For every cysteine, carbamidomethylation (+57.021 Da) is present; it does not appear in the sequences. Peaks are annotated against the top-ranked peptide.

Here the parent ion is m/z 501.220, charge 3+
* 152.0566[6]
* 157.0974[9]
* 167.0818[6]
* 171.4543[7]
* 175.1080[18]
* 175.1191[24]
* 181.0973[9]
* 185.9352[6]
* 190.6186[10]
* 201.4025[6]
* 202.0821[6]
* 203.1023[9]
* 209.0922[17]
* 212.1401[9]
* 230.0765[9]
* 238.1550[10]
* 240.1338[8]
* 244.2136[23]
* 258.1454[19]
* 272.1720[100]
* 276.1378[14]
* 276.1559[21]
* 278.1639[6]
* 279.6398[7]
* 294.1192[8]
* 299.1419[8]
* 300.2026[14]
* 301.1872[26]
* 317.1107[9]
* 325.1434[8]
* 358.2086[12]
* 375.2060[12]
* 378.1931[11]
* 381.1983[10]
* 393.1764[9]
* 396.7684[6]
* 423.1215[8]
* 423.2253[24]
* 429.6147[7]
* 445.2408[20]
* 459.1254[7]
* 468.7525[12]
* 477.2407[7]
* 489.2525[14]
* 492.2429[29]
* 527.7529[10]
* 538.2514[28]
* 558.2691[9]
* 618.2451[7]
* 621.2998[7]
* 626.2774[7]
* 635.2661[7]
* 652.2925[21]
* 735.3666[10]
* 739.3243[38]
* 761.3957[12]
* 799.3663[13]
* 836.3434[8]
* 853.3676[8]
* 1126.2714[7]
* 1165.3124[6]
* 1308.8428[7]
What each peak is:
mz,ion
212.1401,b2-CH4SO
258.1454,y2-H2O
276.1378,b2
276.1559,y2
317.1107,internal SND
325.1434,b5(2+)
375.2060,b3
423.2253,y3
489.2525,b4
538.2514,y4
635.2661,y5-NH3
652.2925,y5
739.3243,y6
836.3434,y7-NH3
853.3676,y7
Peptide call: M[+15.9949]KVNCNSNDFEK - 0.99
Molecular formula: C60H96N18O23S2
Monoisotopic mass: 1500.6337 Da
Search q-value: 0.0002
Protein match: Nitrogen fixation protein NifU (EHI_049620, A0A8U0WQ51)
Protein positions: 228-239
Neutral mass: 1500.638 Da
Residues whose order the peaks leave open: M1-K2, E11-K12

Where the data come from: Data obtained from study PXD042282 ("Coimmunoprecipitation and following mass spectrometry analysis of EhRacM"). Sample organism: Entamoeba histolytica HM-1:IMSS. Protein cleavage by trypsin. The instrument was Orbitrap Fusion Lumos.